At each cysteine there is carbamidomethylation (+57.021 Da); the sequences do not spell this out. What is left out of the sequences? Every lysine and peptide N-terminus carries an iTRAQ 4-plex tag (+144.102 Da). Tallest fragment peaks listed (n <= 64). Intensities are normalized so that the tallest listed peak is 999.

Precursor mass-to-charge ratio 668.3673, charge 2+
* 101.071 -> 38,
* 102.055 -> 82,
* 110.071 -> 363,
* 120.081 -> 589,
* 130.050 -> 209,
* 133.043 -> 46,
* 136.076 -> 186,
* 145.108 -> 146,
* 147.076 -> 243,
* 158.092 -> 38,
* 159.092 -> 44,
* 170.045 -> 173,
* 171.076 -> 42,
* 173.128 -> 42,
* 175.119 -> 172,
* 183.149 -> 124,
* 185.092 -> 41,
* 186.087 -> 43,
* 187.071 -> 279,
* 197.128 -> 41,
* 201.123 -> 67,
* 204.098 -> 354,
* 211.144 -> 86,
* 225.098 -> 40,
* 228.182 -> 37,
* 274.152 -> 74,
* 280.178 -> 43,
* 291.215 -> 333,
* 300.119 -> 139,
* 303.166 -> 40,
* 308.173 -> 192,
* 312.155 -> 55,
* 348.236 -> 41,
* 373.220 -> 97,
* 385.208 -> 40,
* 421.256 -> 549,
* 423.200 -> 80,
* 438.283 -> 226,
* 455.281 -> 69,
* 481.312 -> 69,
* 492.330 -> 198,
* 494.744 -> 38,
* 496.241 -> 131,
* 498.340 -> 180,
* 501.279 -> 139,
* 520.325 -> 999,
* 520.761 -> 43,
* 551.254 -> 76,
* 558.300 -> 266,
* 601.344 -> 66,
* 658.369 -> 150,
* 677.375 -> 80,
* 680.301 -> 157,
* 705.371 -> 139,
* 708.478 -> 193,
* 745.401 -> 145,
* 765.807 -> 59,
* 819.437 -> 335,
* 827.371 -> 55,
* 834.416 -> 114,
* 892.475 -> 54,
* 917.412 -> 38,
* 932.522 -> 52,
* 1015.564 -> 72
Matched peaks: y1 +Q 147.08, y2 +G 204.10, y3 +V 303.17, b1 +Y 308.17, b2 +L 421.26, b3 +V 520.33, b6 +PSD 819.44, b7 +L 932.52, y1-NH3 130.05, y2-H2O 186.09, y2-NH3 187.07, b8-H2O 1015.56, a1 280.18, a3 492.33, internal TV-CO 173.13, internal PS 185.09, internal VP 197.13, internal TV 201.12, internal PSD 300.12, immonium Q 101.07, immonium Y 136.08, tag ion 145.11
Plausible peptides:
#1 YLVPSDLTVGQ [almost certain, 99%]
Chemical formula: C58[13C]3H98N13[15N]O19; Precursor error: -0.2 ppm; Bond coverage: 8 of 10; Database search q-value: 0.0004; Specificity: one end was not made by the enzyme; Order taken from the database: P4-D6

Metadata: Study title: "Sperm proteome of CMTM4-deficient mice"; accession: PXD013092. The biological material was derived from Mus musculus. Sample details: material: sperm; itraq mix: Cmtm4 knockout and wild type. The digesting enzyme was trypsin. The data come from Q Exactive.